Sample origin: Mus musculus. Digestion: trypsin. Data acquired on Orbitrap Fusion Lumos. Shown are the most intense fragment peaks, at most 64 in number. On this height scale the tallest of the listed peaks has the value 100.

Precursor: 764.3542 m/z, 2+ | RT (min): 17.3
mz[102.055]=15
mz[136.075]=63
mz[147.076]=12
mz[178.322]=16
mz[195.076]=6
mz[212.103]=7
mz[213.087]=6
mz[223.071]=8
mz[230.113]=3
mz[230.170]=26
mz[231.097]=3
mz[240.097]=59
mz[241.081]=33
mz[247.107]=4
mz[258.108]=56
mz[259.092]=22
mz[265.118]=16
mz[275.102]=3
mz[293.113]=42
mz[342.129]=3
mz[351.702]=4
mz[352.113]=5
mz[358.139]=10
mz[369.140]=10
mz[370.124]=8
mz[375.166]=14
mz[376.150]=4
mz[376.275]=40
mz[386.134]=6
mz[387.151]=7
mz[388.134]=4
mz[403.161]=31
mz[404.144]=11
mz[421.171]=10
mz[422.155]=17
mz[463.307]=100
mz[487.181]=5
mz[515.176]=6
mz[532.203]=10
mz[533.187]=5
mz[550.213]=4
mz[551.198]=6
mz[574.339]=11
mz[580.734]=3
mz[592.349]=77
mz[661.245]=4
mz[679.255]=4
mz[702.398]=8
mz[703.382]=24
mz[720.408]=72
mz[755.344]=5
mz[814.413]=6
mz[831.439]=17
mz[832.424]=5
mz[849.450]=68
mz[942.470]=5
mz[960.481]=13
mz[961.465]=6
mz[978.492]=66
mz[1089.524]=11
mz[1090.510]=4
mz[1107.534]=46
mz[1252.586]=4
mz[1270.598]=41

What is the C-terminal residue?
K = lysine.

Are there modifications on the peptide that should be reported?
Yes, the peptide is modified: a TMT 6/10/11-plex tag on K10.

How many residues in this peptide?
It contains 10 residues.

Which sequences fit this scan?
EQYEEEQESK[+229.1629]
Chance of being right: 99%

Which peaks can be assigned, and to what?
* 102.06 = a1
* 136.08 = Imm-Y
* 230.11 = a2
* 230.17 = whole tag
* 231.10 = EE-CO internal
* 240.10 = b2-H2O
* 241.08 = b2-NH3
* 258.11 = b2
* 259.09 = EE internal
* 265.12 = YE-CO internal
* 275.10 = YE-H2O internal
* 293.11 = YE internal
* 369.14 = EEQ-H2O internal
* 370.12 = EEE-H2O internal
* 376.28 = y1
* 387.15 = EEQ internal
* 388.13 = EEE internal
* 403.16 = b3-H2O
* 404.14 = b3-NH3
* 421.17 = b3
* 422.16 = YEE internal
* 463.31 = y2
* 532.20 = b4-H2O
* 533.19 = b4-NH3
* 550.21 = b4
* 551.20 = YEEE internal
* 574.34 = y3-H2O
* 592.35 = y3
* 661.25 = b5-H2O
* 679.26 = b5
* 702.40 = y4-H2O
* 703.38 = y4-NH3
* 720.41 = y4
* 755.34 = p-H2O 2+
* 831.44 = y5-H2O
* 832.42 = y5-NH3
* 849.45 = y5
* 960.48 = y6-H2O
* 961.47 = y6-NH3
* 978.49 = y6
* 1089.52 = y7-H2O
* 1090.51 = y7-NH3
* 1107.53 = y7
* 1252.59 = y8-H2O
* 1270.60 = y8